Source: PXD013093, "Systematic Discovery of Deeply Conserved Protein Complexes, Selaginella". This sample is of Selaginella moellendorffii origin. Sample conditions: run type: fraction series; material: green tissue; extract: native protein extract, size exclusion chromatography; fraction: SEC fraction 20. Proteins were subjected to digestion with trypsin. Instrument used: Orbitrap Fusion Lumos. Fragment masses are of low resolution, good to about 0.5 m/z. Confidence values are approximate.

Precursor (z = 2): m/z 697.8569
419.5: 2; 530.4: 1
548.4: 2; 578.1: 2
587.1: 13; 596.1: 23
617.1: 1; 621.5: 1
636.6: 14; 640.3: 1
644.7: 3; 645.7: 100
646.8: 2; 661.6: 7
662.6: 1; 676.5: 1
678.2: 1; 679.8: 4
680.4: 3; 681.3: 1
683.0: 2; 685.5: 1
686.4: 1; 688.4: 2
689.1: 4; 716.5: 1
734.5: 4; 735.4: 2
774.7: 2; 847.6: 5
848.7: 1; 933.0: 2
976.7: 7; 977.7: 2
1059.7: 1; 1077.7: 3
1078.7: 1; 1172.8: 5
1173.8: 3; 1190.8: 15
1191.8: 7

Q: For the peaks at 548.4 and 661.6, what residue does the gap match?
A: For a gap of 113.2, the match is leucine or isoleucine (L/I), with residue mass 113.1.

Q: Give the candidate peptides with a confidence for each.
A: EFTDQILETLVS (high)

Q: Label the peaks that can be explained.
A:
  419.5 y4
  548.4 y5
  661.6 y6
  662.6 y6 M+1
  689.1 precursor-H2O 2+
  734.5 b6
  735.4 b6 M+1
  847.6 b7
  848.7 b7 M+1
  976.7 b8
  977.7 b8 M+1
  1077.7 b9
  1078.7 b9 M+1
  1172.8 b10-H2O
  1190.8 b10
  1191.8 b10 M+1

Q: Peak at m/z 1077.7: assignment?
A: Ion b9 is the peak at m/z 1077.7: the first 9 residues (EFTDQILET), charge 1+.